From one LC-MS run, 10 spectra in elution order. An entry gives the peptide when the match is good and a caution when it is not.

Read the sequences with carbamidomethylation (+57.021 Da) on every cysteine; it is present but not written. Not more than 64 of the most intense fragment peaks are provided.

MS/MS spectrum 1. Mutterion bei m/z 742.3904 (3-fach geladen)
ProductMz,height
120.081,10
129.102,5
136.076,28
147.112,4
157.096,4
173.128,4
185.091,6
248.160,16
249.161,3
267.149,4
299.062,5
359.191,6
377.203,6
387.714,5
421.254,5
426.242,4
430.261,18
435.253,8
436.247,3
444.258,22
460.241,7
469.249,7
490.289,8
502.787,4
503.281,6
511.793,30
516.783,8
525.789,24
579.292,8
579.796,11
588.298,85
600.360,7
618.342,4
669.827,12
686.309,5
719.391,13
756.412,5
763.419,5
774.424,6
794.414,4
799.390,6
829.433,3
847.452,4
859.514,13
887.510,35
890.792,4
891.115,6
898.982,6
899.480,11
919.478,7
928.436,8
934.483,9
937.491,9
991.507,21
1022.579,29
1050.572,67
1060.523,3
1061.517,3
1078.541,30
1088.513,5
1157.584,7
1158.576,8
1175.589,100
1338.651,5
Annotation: 147.11 is y(1) +K | 248.16 is y(2) +T | 377.20 is y(3) +E | 490.29 is y(4) +I | 618.34 is y(5) +Q | 719.39 is y(6) +T | 847.45 is y(7) +Q | 934.48 is y(8) +S | 991.51 is y(9) +G | 1078.54 is y(10) +S | 1175.59 is y(11) +P | 588.30 is y(11)^2 | 1338.65 is y(12) +Y | 669.83 is y(12)^2 | 600.36 is b(5) | 774.42 is b(7) +SS | 387.71 is b(7)^2 | 887.51 is b(8) +L | 444.26 is b(8)^2 | 1050.57 is b(9) +Y | 525.79 is b(9)^2 | 129.10 is y(1)-H2O | 359.19 is y(3)-H2O | 829.43 is y(7)-H2O | 1060.52 is y(10)-H2O | 1061.52 is y(10)-NH3 | 1157.58 is y(11)-H2O | 579.29 is y(11)-H2O^2 | 756.41 is b(7)-H2O | 435.25 is b(8)-H2O^2 | 516.78 is b(9)-H2O^2 | 859.51 is a(8) | 1022.58 is a(9) | 157.10 is int(PS-CO) | 185.09 is int(PS) | 120.08 is Imm-F | 136.08 is Imm-Y | 579.80 is y(11)-H2O^2 isotope
Putative IDs: {"KRFPASSLYPSGSQTQIETK": "very high"}
Calculated monoisotopic mass: 2224.1488 Da; Explained intensity: 78%; From protein: Dystonin (DST, Q03001)

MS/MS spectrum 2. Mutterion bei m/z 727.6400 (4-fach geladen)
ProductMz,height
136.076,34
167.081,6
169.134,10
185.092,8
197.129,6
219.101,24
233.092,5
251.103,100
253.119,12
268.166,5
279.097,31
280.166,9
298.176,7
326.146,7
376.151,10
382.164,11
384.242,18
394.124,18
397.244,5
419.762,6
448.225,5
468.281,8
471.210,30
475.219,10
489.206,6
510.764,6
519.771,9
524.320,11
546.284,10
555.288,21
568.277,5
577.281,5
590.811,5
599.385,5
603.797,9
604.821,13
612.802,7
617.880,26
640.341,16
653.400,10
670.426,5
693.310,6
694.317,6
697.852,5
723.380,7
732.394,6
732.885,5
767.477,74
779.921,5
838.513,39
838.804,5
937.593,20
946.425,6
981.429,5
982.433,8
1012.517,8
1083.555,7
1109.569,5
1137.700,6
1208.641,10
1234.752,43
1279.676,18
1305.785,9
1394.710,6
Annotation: 599.39 is y(5) | 670.43 is y(6) +A | 767.48 is y(7) +P | 384.24 is y(7)^2 | 838.51 is y(8) +A | 419.76 is y(8)^2 | 1137.70 is y(11) +SLV | 1234.75 is y(12) +P | 617.88 is y(12)^2 | 1305.79 is y(13) +A | 653.40 is y(13)^2 | 279.10 is b(2) +DY | 394.12 is b(3) +D | 251.10 is a(2) | 167.08 is int(PS-H2O) | 169.13 is int(PV-CO) | 185.09 is int(PS) | 197.13 is int(PV) | 268.17 is int(PVA) | 280.17 is int(PSL-H2O) | 298.18 is int(PSL) | 376.15 is int(YDP) | 397.24 is int(PSLV) | 468.28 is int(PSLVA) | 475.22 is int(YDPV) | 524.32 is int(PALNK) | 136.08 is Imm-Y
Putative IDs: {"DYDPVAARQGQETAVAPSLVAPALNKPK at M+1": "high"}
Calculated monoisotopic mass: 2905.5298 Da; Explained intensity: 60%; From protein: Microtubule-associated protein RP/EB family member 1 (MAPRE1, Q15691)

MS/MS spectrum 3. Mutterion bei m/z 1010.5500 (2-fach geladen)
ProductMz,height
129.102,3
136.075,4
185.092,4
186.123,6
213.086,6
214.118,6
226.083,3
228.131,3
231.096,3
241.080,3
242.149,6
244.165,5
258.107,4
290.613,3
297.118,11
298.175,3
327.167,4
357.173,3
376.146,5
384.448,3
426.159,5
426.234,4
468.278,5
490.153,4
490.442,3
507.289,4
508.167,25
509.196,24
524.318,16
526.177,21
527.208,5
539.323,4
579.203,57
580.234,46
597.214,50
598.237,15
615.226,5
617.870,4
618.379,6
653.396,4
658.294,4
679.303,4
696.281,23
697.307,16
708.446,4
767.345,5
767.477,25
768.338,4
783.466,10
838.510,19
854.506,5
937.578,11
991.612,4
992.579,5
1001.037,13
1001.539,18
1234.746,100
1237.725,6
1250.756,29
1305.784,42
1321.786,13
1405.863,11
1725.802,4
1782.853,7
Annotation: 244.17 is y(2) +PK | 767.48 is y(7) | 838.51 is y(8) +A | 937.58 is y(9) +V | 1234.75 is y(12) +PSL | 1305.78 is y(13) +A | 653.40 is y(13)^2 | 129.10 is y(1)-H2O | 297.12 is b(3)-H2O | 426.16 is b(4)-H2O | 527.21 is b(5)-H2O | 697.31 is b(7)-H2O | 1001.54 is precursor-H2O^2 | 242.15 is int(AVA) | 298.18 is int(PSL) | 468.28 is int(PSLVA) | 524.32 is int(PALNK)
Putative IDs: {"Q(+0.98)GQETAVAPSLVAPALNKPK": "high"}
Calculated monoisotopic mass: 2019.1001 Da; Explained intensity: 38%; From protein: Microtubule-associated protein RP/EB family member 1 (MAPRE1, Q15691)

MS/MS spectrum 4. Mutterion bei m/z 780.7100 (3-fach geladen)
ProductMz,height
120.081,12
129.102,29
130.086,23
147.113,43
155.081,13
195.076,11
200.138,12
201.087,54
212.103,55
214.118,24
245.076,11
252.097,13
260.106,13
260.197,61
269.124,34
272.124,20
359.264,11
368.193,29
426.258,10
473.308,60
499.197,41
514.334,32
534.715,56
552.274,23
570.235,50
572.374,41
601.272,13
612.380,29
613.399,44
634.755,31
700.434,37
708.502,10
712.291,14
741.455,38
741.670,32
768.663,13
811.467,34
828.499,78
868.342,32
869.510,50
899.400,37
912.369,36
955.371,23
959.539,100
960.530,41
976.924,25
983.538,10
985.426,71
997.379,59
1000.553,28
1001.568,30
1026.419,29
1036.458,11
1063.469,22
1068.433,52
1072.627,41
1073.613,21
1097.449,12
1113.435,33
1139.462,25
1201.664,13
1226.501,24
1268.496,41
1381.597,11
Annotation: 147.11 is y(1) +K | 260.20 is y(2) +L | 359.26 is y(3) +V | 473.31 is y(4) +N | 572.37 is y(5) +V | 700.43 is y(6) +Q | 828.50 is y(7) +Q | 959.54 is y(8) +M | 1072.63 is y(9) +L | 1201.66 is y(10) +E | 868.34 is b(9) | 997.38 is b(10) +E | 1068.43 is b(11) +A | 1139.46 is b(12) +A | 1268.50 is b(13) +E | 1381.60 is b(14) +L | 129.10 is y(1)-H2O | 130.09 is y(1)-NH3 | 811.47 is y(7)-NH3 | 214.12 is int(GVG) | 272.12 is int(EAA)
Putative IDs: {"(+42.01)-NPGVGNGDDEAAELMQQVNVLK": "very high"}
Calculated monoisotopic mass: 2339.1063 Da; Explained intensity: 41%; From protein: Microtubule-associated protein RP/EB family member 1 (MAPRE1, Q15691)

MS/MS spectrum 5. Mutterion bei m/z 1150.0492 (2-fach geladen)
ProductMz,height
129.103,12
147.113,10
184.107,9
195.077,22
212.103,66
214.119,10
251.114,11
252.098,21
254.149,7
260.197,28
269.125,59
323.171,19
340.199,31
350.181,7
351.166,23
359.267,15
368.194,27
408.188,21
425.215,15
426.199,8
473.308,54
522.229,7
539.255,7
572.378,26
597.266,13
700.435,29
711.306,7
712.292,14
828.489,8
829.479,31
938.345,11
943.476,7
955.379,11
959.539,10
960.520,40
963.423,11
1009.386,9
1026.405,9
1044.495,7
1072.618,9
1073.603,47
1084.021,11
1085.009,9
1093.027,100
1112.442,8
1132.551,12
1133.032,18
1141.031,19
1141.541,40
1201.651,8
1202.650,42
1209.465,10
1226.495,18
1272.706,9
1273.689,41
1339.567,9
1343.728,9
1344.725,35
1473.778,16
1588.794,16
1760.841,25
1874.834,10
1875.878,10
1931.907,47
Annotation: 147.11 is y(1) +K | 260.20 is y(2) +L | 359.27 is y(3) +V | 473.31 is y(4) +N | 572.38 is y(5) +V | 700.44 is y(6) +Q | 829.48 is y(7) +Q(+0.98) | 960.52 is y(8) +M | 1073.60 is y(9) +L | 1202.65 is y(10) +E | 1273.69 is y(11) +A | 1344.73 is y(12) +A | 1473.78 is y(13) +E | 1588.79 is y(14) +D | 1760.84 is y(16) +GD | 1931.91 is y(18) +GN | 1044.50 is y(20)^2 +GV | 1093.03 is y(21)^2 +P | 212.10 is b(2) +NP | 269.13 is b(3) +G | 368.19 is b(4) +V | 425.22 is b(5) +G | 539.26 is b(6) +N | 711.31 is b(8) +GD | 955.38 is b(10) +DE | 1026.41 is b(11) +A | 1226.50 is b(13) +AE | 1339.57 is b(14) +L | 129.10 is y(1)-H2O | 1084.02 is y(21)-H2O^2 | 195.08 is b(2)-NH3 | 251.11 is b(3)-H2O | 252.10 is b(3)-NH3 | 350.18 is b(4)-H2O | 351.17 is b(4)-NH3 | 408.19 is b(5)-NH3 | 522.23 is b(6)-NH3 | 938.35 is b(10)-NH3 | 1009.39 is b(11)-NH3 | 1209.47 is b(13)-NH3 | 184.11 is a(2) | 340.20 is a(4) | 1141.03 is precursor-H2O^2 | 1141.54 is precursor-NH3^2 | 214.12 is int(VN) | 254.15 is int(PGV)
Putative IDs: {"NPGVGNGDDEAAELMQ(+0.98)QVNVLK": "very high"}
Calculated monoisotopic mass: 2298.0798 Da; Explained intensity: 85%; From protein: Microtubule-associated protein RP/EB family member 1 (MAPRE1, Q15691)

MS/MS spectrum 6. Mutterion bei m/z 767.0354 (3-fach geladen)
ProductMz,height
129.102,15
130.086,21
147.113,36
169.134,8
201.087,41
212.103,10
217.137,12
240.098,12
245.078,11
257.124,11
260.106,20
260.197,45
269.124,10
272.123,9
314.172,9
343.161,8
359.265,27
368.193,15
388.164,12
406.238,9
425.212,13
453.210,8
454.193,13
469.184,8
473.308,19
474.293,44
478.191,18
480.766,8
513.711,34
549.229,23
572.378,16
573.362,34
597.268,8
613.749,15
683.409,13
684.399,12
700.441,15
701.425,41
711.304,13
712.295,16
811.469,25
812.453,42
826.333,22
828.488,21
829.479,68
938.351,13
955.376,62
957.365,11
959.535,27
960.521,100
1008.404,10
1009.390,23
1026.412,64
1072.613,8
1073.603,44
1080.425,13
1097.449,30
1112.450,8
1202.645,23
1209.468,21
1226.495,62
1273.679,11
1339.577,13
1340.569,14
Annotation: 147.11 is y(1) +K | 260.20 is y(2) +L | 359.27 is y(3) +V | 474.29 is y(4) +N(+0.98) | 573.36 is y(5) +V | 701.43 is y(6) +Q | 829.48 is y(7) +Q | 960.52 is y(8) +M | 480.77 is y(8)^2 | 1073.60 is y(9) +L | 1202.65 is y(10) +E | 1273.68 is y(11) +A | 212.10 is b(2) +PN | 269.12 is b(3) +G | 368.19 is b(4) +V | 425.21 is b(5) +G | 711.30 is b(8) +NGD | 826.33 is b(9) +D | 955.38 is b(10) +E | 1026.41 is b(11) +A | 1097.45 is b(12) +A | 1226.50 is b(13) +E | 1339.58 is b(14) +L | 129.10 is y(1)-H2O | 130.09 is y(1)-NH3 | 684.40 is y(6)-NH3 | 812.45 is y(7)-NH3 | 938.35 is b(10)-NH3 | 1008.40 is b(11)-H2O | 1009.39 is b(11)-NH3 | 1080.43 is b(12)-NH3 | 1209.47 is b(13)-NH3 | 201.09 is int(EA) | 245.08 is int(DE) | 257.12 is int(QQ) | 260.11 is int(MQ) | 272.12 is int(EAA) | 314.17 is int(AEL) | 343.16 is int(QVN(+0.98)) | 388.16 is int(MQQ) | 1340.57 is b(14) isotope
Putative IDs: {"PNGVGNGDDEAAELMQQVN(+0.98)VLK": "moderate", "NPGVGNGDDEAAELMQQVN(+0.98)VLK": "very low"}
These differ by one swap of neighbours.

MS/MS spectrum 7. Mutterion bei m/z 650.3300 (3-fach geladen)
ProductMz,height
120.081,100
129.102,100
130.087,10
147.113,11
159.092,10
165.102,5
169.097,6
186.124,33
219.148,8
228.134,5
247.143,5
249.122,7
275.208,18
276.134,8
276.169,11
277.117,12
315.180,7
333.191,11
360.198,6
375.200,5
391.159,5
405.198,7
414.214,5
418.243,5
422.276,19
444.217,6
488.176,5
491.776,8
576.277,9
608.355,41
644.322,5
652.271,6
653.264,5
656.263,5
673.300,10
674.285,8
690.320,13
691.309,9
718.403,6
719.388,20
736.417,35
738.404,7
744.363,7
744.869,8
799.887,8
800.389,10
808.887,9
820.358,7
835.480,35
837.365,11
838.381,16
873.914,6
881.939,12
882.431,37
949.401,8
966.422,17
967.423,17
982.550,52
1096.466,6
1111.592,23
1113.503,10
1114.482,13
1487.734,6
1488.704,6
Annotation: 147.11 is y(1) +K | 275.21 is y(2) +K | 422.28 is y(3) +F | 608.36 is y(4) +W | 736.42 is y(5) +Q | 835.48 is y(6) +V | 418.24 is y(6)^2 | 982.55 is y(7) +F | 491.78 is y(7)^2 | 1111.59 is y(8) +E | 1487.73 is y(11) +DNF | 744.36 is y(11)^2 | 881.94 is y(13)^2 +FQ | 186.12 is b(2) +GK | 333.19 is b(3) +F | 576.28 is b(5) +QD | 690.32 is b(6) +N | 966.42 is b(8) +FE | 1113.50 is b(9) +F | 129.10 is y(1)-H2O | 130.09 is y(1)-NH3 | 719.39 is y(5)-NH3 | 360.20 is y(5)-NH3^2 | 799.89 is y(12)-NH3^2 | 169.10 is b(2)-NH3 | 315.18 is b(3)-H2O | 444.22 is b(4)-NH3 | 673.30 is b(6)-NH3 | 820.36 is b(7)-NH3 | 949.40 is b(8)-NH3 | 1096.47 is b(9)-NH3 | 644.32 is precursor-NH3^3 | 219.15 is int(FV-CO) | 228.13 is int(VQ) | 247.14 is int(FV) | 249.12 is int(FE-CO) | 276.13 is int(FQ) | 276.17 is int(KF) | 277.12 is int(FE) | 375.20 is int(FVQ) | 391.16 is int(FQD) | 414.21 is int(VQW) | 120.08 is Imm-F | 159.09 is Imm-W | 744.87 is y(11)^2 isotope | 800.39 is y(12)-NH3^2 isotope | 967.42 is b(8) isotope
Putative IDs: {"GKFQDNFEFVQWFKK at M+1": "moderate", "GKFQDN(+0.98)FEFVQWFKK": "very low"}
From protein: Microtubule-associated protein RP/EB family member 1 (MAPRE1, Q15691)

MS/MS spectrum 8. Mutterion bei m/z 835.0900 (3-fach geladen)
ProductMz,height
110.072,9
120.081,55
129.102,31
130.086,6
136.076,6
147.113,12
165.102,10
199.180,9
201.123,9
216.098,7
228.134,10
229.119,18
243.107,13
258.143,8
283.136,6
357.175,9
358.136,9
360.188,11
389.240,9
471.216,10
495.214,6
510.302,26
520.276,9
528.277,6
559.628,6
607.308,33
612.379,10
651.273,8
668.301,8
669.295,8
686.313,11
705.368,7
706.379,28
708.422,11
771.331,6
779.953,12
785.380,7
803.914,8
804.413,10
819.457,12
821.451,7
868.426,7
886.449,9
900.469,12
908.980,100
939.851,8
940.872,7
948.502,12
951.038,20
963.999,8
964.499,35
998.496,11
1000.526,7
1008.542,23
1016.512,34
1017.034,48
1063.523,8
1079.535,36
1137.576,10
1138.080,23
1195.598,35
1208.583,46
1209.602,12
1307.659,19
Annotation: 147.11 is y(1) +K | 389.24 is y(3) +LE | 520.28 is y(4) +M | 607.31 is y(5) +S | 706.38 is y(6) +V | 819.46 is y(7) +I | 948.50 is y(8) +E | 1079.54 is y(9) +M | 1208.58 is y(10) +E | 1307.66 is y(11) +V | 803.91 is y(14)^2 +GNK | 908.98 is y(16)^2 +PL | 1016.51 is y(18)^2 +SQ | 1137.58 is y(20)^2 +NQ | 229.12 is b(2) +ID | 471.22 is b(4) +NQ | 686.31 is b(6) +SQ | 1195.60 is b(11) | 129.10 is y(1)-H2O | 130.09 is y(1)-NH3 | 258.14 is y(2)-H2O | 900.47 is y(16)-NH3^2 | 964.00 is y(17)-H2O^2 | 964.50 is y(17)-NH3^2 | 668.30 is b(6)-H2O | 669.30 is b(6)-NH3 | 201.12 is a(2) | 216.10 is int(QS) | 243.11 is int(NQ) | 358.14 is int(DNQ) | 510.30 is int(PLGNK) | 804.41 is y(14)^2 isotope | 1138.08 is y(20)^2 isotope
Putative IDs: {"IDNQSQPLGNKVEMEIVSMLEK at M+1": "high"}
Calculated monoisotopic mass: 2501.2506 Da; Explained intensity: 64%; From protein: Tropomodulin-1 (TMOD1, P28289)

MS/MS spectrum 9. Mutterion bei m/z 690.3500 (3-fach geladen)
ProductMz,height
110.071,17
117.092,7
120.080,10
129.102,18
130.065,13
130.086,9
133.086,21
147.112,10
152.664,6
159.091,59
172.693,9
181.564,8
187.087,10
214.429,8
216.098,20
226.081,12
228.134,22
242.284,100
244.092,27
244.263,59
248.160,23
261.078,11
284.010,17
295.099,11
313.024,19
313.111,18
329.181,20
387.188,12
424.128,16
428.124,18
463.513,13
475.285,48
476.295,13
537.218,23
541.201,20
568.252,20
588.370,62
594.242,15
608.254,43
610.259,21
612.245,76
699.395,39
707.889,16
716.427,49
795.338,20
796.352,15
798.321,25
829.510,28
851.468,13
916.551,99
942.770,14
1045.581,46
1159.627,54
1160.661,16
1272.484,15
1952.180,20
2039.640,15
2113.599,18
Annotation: 147.11 is y(1) +K | 248.16 is y(2) +T | 475.29 is y(4) +NL | 588.37 is y(5) +L | 716.43 is y(6) +Q | 829.51 is y(7) +L | 916.55 is y(8) +S | 1045.58 is y(9) +E | 1159.63 is y(10) +N | 129.10 is y(1)-H2O | 130.09 is y(1)-NH3 | 699.40 is y(6)-NH3 | 568.25 is b(9)-H2O^2 | 329.18 is int(SLQ) | 110.07 is Imm-H | 159.09 is Imm-W
Putative IDs: {"(+43.01)-HDMLAWINESLQLNLTK": "high"}
Calculated monoisotopic mass: 2068.0412 Da; Explained intensity: 41%; From protein: Microtubule-associated protein RP/EB family member 1 (MAPRE1, Q15691)

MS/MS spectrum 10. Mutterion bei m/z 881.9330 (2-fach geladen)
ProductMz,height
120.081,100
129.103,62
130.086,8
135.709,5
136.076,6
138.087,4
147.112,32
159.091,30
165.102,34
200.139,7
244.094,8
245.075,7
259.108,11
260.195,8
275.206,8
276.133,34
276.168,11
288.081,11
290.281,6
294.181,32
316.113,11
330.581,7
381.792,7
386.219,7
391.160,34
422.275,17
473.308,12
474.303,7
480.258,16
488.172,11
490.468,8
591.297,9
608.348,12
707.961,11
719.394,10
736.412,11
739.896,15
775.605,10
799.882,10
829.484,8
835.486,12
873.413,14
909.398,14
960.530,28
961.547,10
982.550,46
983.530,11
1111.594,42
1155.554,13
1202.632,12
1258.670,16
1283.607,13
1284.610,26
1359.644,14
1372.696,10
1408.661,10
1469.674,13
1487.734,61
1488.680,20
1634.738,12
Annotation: 147.11 is y(1) +K | 275.21 is y(2) +K | 422.28 is y(3) +F | 608.35 is y(4) +W | 736.41 is y(5) +Q | 835.49 is y(6) +V | 982.55 is y(7) +F | 1111.59 is y(8) +E | 1258.67 is y(9) +F | 1372.70 is y(10) +N | 1487.73 is y(11) +D | 276.13 is b(2) +FQ | 391.16 is b(3) +D | 1488.68 is b(11) | 129.10 is y(1)-H2O | 130.09 is y(1)-NH3 | 719.39 is y(5)-NH3 | 259.11 is b(2)-NH3 | 488.17 is b(4)-NH3 | 799.88 is b(12)-H2O^2 | 873.41 is precursor-NH3^2 | 244.09 is int(QD) | 276.17 is int(FK) | 120.08 is Imm-F | 159.09 is Imm-W
Putative IDs: {"FQDNFEFVQWFKK": "very high"}
Calculated monoisotopic mass: 1761.8515 Da; Explained intensity: 60%; From protein: Microtubule-associated protein RP/EB family member 1 (MAPRE1, Q15691)

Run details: The sample material stems from Homo sapiens. The digest was prepared with trypsin. Precursors were fragmented using HCD.